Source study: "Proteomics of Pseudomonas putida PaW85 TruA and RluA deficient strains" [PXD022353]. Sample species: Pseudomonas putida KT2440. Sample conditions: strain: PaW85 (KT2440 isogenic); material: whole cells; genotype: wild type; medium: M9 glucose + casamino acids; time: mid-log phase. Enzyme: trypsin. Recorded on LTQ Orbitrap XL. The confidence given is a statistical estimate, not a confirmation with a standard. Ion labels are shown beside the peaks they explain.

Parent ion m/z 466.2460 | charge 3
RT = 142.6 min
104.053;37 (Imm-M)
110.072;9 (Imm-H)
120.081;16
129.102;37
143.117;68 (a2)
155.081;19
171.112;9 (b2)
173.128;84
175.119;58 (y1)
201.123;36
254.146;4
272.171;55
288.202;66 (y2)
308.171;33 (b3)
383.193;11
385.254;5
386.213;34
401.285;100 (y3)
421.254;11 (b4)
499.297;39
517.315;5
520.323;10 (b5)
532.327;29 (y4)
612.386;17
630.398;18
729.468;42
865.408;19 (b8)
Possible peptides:
  LGHLVDDDMLLR: confident
Mods: none
Molecular formula: C60H101N17O19S
Theoretical neutral mass: 1395.7180 Da
Bonds covered: 8 of 11
Observed mass: 1395.716 Da
Order not shown by the fragments: L1-G2